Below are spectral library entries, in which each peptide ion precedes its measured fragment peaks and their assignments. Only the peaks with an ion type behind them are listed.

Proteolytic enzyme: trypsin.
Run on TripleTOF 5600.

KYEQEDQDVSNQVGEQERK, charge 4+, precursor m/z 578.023
129.102/23% y1-H2O+;292.165/21% b2+
336.177/18% y5-H2O++;359.120/28% internal DQD
397.174/18% b6++;404.183/21% b3-NH3+
421.208/35% b3+;560.321/23% y4+
678.313/21% b5+;689.357/18% y5+
729.360/34% y6-NH3+;746.373/100% y6+
956.468/11% y8-NH3+;973.493/18% y8+
1036.412/60% b8+;1174.568/96% y10+
1273.659/45% y11+;1388.673/37% y12+
P(correct): 0.99

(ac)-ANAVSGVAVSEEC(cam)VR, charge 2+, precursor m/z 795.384
175.119/8% y1+;186.087/5% internal NA
228.096/35% b2+;271.141/9% a3+
299.136/40% b3+;398.203/45% b4+
434.213/12% y3+;485.242/20% b5+
524.245/31% b6-H2O+;563.253/18% y4+
613.328/8% a7+;641.325/25% b7+
692.293/13% y5+;712.364/21% b8+
779.339/74% y6+;786.375/7% prec-H2O++
811.442/24% b9+;878.403/26% y7+
898.458/11% b10+;949.441/89% y8+
1048.526/10% y9+;1105.538/30% y10+
1192.559/100% y11+;1291.635/21% y12+
1415.634/6% b14+
P(correct): 0.99

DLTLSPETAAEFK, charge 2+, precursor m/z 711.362
120.078/4% imm F;201.122/19% a2+
229.119/7% b2+;312.153/27% b3-H2O+
330.168/28% b3+;405.207/5% y3-H2O+
425.248/14% b4-H2O+;443.254/8% b4+
494.261/14% y4+;512.265/9% b5-H2O+
530.281/11% b5+;666.342/6% y6+
702.363/11% prec-H2O++;892.437/100% y8+
979.473/74% y9+;1092.564/24% y10+
1193.594/19% y11+
P(correct): 0.99

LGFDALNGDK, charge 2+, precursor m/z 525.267
120.078/31% imm F;129.103/12% y1-H2O+
147.114/12% y1+;319.161/25% y3+
416.179/19% y4-NH3+;433.206/31% b4+
546.281/51% y5+;617.320/56% b6+
732.352/43% y7+;879.426/43% y8+
936.435/100% y9+
P(correct): 0.99

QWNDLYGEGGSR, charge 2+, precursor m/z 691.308
158.093/4% y1-NH3+;175.119/10% y1+
245.122/6% y2-NH3+;287.146/16% a2+
297.129/19% b2-H2O+;298.117/18% b2-NH3+
376.192/27% y4+;505.244/10% y5+
526.205/17% b4-H2O+;527.182/70% b4-NH3+
562.255/94% y6+;639.299/8% b5-H2O+
682.304/100% prec-H2O++;725.318/91% y7+
838.411/55% y8+;953.433/38% y9+
1006.415/4% b8+;1050.455/13% y10-NH3+
1067.471/78% y10+;1235.558/5% y11-H2O+
1253.550/13% y11+
P(correct): 0.99